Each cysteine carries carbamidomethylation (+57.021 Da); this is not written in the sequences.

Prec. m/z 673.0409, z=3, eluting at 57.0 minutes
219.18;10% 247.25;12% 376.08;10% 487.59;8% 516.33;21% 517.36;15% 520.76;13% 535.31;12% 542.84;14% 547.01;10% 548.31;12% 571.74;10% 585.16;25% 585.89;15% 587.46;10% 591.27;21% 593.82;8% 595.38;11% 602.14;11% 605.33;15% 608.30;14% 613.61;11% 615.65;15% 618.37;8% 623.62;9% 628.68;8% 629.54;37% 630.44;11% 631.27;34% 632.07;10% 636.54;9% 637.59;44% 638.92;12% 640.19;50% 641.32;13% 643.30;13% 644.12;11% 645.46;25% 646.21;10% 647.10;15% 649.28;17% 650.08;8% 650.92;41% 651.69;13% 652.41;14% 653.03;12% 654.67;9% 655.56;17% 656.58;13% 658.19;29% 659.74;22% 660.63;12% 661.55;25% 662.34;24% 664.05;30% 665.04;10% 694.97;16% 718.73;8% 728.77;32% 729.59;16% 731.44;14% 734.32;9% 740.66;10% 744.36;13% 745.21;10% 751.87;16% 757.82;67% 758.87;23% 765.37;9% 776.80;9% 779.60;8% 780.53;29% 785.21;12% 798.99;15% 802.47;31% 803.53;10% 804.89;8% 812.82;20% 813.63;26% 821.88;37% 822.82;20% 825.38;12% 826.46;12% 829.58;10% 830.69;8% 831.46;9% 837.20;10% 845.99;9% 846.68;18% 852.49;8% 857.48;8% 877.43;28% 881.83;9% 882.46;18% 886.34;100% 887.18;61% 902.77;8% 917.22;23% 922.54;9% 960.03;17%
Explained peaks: 516.33 y4+, 629.54 y5+, 728.77 y6+, 547.01 y10++, 615.65 y11++, 757.82 y14++, 821.88 y15++, 886.34 y16++, 640.19 y17+++, 247.25 b2+, 645.46 b12++, 694.97 b13++, 487.59 b4-NH3+, 548.31 b10++ or y15+++, 630.44 y5+ M+1, 729.59 y6+ M+1
Peptide matches:
  VFEQGLNHAVGHVLPLMR [99%]
Modified residues: none
Molecular formula: C91H145N27O23S
Error: +13.9 ppm
Observed mass: 2016.101 Da
Residues the ladder does not order: G5-N7, A9-H12, P15-R18

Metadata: The sample: organism: Azotobacter chroococcum; strain: NCIMB 8003; material: cells. Proteolysis was carried out with trypsin. Acquisition: CID on Orbitrap Fusion. Expect fragment mass errors of up to 0.5 m/z.